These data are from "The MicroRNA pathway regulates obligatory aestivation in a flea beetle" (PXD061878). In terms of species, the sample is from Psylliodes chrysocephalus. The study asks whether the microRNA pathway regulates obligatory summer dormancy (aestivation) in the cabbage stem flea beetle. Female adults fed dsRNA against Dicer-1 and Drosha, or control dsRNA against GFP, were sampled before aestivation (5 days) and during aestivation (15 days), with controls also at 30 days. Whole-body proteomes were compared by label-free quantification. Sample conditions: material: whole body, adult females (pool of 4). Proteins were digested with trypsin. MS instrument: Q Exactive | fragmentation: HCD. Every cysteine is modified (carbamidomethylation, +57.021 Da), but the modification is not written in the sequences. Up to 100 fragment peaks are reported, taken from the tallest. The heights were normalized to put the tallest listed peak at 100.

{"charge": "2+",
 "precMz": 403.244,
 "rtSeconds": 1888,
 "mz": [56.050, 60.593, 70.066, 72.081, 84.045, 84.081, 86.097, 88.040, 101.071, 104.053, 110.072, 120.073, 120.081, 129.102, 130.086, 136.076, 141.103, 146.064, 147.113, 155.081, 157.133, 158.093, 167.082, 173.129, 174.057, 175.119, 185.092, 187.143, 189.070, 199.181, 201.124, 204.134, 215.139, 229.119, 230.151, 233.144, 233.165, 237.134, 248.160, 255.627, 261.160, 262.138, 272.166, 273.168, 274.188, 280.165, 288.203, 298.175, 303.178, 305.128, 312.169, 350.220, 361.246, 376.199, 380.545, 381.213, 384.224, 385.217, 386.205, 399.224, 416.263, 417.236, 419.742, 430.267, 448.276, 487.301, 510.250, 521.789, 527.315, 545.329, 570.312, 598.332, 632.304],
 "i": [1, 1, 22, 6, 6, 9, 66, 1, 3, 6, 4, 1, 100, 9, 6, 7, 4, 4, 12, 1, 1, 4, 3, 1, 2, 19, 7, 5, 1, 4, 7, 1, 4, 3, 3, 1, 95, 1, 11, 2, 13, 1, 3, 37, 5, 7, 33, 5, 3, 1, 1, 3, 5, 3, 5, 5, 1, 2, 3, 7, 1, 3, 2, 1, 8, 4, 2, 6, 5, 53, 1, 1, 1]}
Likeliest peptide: FLPSLTK (98%)
Formula: C39H64N8O10 | Theoretical neutral mass: 804.4745 Da | Intensity explained: 74% | Protein's organism: Psylliodes chrysocephalus | Order not fixed by the main ion series: F1-L2
Fragment ions:
- imm P, 70.066
- imm K-NH3, 84.081
- imm L/I, 86.097
- imm F, 120.081
- y1-H2O+, 129.102
- y1-NH3+, 130.086
- y1+, 147.113
- int(PS-H2O), 167.082
- int(SL-CO), 173.129
- int(PS), 185.092
- int(LT-CO), 187.143
- int(SL), 201.124
- int(LT), 215.139
- y2-H2O+, 230.151
- a2+, 233.165
- y2+, 248.160
- b2+, 261.160
- y5++, 273.168
- int(LPS-H2O), 280.165
- int(LPS), 298.175
- y3+, 361.246
- int(PSLT), 399.224
- y4-H2O+, 430.267
- y4+, 448.276
- y5-H2O+, 527.315
- y5+, 545.329